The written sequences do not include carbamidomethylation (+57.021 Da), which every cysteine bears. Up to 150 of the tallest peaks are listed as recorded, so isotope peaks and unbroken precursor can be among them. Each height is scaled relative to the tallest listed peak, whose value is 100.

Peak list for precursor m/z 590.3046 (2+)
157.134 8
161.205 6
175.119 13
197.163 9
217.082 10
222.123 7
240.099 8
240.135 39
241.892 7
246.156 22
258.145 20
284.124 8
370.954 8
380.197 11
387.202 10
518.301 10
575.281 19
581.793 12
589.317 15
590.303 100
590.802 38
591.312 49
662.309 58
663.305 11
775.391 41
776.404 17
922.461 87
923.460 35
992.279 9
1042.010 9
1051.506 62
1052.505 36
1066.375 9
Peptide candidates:
1) KEFLSAEEAR (99%)
PTMs: none | Molecular formula: C51H82N14O18 | Calculated monoisotopic mass: 1178.5932 Da | Bond coverage: 7 of 9 | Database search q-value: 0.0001 | Protein: Uncharacterized protein aq_2134 (aq_2134, O67892) | Location: 43-52 | Neutral mass: 1178.595 Da | Order not shown by the fragments: A6-E8
Fragment ions: 590.303: precursor(2+) | 922.461: y8 | 1051.506: y9 | 662.309: y6 | 775.391: y7 | 240.135: b2-H2O | 590.802: precursor(2+)+i | 1052.505: y9+i | 923.460: y8+i | 246.156: y2 | 258.145: b2 | 575.281: y5 | 175.119: y1 | 581.793: precursor-NH3(2+) | 387.202: b3-H2O | 518.301: b4

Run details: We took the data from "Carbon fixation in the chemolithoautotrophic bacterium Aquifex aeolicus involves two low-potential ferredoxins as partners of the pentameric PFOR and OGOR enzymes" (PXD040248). Taxon: Aquifex aeolicus. Experimental condition: strain: VF5; material: cells; medium: SME mineral medium with thiosulfate under H2/CO2; time: late exponential phase; extract: total protein extract (5% SDS), S-Trap digestion. enzyme=trypsin. Instrument used: Q Exactive. Fragmentation used: HCD.